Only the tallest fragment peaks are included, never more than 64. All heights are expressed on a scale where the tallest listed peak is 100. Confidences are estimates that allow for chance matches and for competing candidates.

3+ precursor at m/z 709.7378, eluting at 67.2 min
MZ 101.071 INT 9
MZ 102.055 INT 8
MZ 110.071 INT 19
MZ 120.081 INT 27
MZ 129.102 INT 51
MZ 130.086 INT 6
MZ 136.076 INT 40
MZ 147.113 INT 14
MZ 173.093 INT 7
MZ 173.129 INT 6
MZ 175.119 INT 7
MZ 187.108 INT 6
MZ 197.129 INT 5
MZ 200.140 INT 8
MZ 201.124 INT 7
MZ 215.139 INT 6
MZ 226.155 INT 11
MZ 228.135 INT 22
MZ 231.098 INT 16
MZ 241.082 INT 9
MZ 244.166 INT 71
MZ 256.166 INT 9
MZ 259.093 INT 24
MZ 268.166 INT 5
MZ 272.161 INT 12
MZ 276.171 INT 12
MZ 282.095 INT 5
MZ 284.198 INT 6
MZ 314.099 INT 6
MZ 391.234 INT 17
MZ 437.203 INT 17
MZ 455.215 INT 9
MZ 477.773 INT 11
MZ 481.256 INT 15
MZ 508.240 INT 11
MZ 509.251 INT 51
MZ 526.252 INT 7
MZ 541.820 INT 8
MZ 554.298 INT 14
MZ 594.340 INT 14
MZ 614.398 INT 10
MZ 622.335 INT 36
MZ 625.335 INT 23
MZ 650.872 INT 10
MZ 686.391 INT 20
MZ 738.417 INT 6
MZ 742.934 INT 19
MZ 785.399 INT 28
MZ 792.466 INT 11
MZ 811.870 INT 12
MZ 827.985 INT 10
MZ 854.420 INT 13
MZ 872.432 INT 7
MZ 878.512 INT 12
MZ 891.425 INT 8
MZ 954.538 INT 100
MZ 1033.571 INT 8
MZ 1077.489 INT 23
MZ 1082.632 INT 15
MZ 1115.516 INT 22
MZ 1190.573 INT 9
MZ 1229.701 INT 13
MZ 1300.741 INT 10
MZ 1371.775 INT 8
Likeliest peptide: EEITAVLAAFKPQDQVVLR
Estimated confidence: 0.90
PTMs: none
Elemental formula: C96H159N25O29
Monoisotopic mass: 2126.1736 Da
Precursor error: +8.5 ppm
Bond coverage: 12 of 18
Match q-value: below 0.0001
Residues whose order the peaks leave open: P12-D14, Q15-L18
What each peak is: Imm-Q = 101.071; a1+ = 102.055; Imm-F = 120.081; y1+ = 175.119; a2+ = 231.098; b2-H2O+ = 241.082; int. LAA = 256.166; b2+ = 259.093; int. TAV = 272.161; int. AVL = 284.198; b4-H2O+ = 455.215; y8++ = 477.773; b5-H2O+ = 526.252; y9++ = 541.820; y5+ = 614.398; y11++ = 650.872; y12++ = 686.391; y13++ = 742.934; y14++ = 792.466; y15++ = 827.985; y16++ = 878.512; y8+ = 954.538; y9+ = 1082.632; y10+ = 1229.701; y11+ = 1300.741; y12+ = 1371.775

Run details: Digested with trypsin. Precursor fragmentation: HCD.